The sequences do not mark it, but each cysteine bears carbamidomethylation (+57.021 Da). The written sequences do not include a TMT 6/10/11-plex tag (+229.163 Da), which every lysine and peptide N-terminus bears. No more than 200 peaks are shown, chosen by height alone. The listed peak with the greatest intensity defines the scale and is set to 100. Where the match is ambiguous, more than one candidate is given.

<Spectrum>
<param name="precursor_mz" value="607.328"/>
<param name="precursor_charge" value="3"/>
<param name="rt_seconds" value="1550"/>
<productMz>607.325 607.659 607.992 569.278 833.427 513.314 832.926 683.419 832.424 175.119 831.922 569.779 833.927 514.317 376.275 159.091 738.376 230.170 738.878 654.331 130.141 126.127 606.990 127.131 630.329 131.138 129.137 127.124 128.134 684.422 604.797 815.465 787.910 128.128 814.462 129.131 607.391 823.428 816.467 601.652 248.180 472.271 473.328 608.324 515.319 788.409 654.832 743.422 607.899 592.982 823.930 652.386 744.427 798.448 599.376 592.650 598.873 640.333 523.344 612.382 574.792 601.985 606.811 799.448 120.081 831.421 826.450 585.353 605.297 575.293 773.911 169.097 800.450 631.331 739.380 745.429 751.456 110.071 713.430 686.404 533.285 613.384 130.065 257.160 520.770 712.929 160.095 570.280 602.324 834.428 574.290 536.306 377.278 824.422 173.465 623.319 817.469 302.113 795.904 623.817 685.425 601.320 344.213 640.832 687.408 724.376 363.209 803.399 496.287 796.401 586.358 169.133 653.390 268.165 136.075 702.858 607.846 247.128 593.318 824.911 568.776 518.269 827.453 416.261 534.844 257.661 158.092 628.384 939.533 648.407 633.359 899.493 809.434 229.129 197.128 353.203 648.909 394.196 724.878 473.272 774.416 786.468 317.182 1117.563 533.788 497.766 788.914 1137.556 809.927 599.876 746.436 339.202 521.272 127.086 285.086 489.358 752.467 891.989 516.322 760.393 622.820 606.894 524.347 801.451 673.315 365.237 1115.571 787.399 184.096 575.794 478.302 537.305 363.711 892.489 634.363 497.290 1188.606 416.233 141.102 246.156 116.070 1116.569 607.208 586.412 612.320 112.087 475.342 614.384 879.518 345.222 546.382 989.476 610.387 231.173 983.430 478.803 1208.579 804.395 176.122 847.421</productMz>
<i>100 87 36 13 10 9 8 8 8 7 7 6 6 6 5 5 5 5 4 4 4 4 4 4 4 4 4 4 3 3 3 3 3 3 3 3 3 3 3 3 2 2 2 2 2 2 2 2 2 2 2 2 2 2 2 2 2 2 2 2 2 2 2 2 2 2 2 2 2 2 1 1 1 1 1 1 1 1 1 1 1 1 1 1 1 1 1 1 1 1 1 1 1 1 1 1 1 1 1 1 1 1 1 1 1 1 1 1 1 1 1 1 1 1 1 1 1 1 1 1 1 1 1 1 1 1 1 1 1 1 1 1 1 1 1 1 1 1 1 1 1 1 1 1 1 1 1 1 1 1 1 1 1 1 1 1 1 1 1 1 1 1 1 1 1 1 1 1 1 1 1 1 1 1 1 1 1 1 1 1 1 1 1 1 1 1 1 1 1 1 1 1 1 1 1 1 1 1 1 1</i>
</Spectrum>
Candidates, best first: {"NQLTGAWDAVPAVAR and a sodium ion in place of a proton (+21.982 Da), position not fixed by the fragments": "high"}
Protein: Aconitate hydratase, mitochondrial (CTHT_0048840, G0SB45)
Matched peaks:
ion	m/z
imm. R-NH3	112.087
tag reporter	126.127
tag reporter	127.124
tag reporter	127.131
tag reporter	128.128
tag reporter	128.134
tag reporter	129.131
tag reporter	129.137
tag reporter	130.141
tag reporter	131.138
y1-NH3	158.092
imm. W	159.091
imm. W M+1	160.095
y1	175.119
y1 M+1	176.122
y2-NH3	229.129
cleaved tag	230.170
cleaved tag M+1	231.173
y2	246.156
y5++	257.160
y5++ M+1	257.661
internal-AVP	268.165
internal-AVPA	339.202
b1	344.213
y3	345.222
y4	416.261
b2	472.271
b2 M+1	473.272
y5-NH3	496.287
y5-NH3 M+1	497.290
y5	513.314
y5 M+1	514.317
y5 M+2	515.319
y5 M+3	516.322
b3	585.353
b3 M+1	586.358
precursor-H2O+++	601.320
precursor-NH3+++	601.652
precursor-NH3+++ M+1	601.985
precursor-NH3+++ M+2	602.324
precursor+++	607.325
precursor+++ M+1	607.659
precursor+++ M+2	607.992
precursor+++ M+3	608.324
y6	612.382
y6 M+1	613.384
y6 M+2	614.384
y7	683.419
y7 M+1	684.422
y7 M+2	685.425
b4	686.404
b4 M+1	687.408
b5	743.422
b5 M+1	744.427
b5 M+2	745.429
b5 M+3	746.436
a6	786.468
y8-NH3	803.399
y8-NH3 M+1	804.395
b6	814.462
b6 M+1	815.465
b6 M+2	816.467
b6 M+3	817.469
y9-NH3	989.476
b8	1137.556
b9	1208.579

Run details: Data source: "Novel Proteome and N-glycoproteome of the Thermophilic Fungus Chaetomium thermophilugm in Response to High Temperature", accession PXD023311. Species: Thermochaetoides thermophila. Enzyme: trypsin. These are HCD spectra acquired on Q Exactive Plus.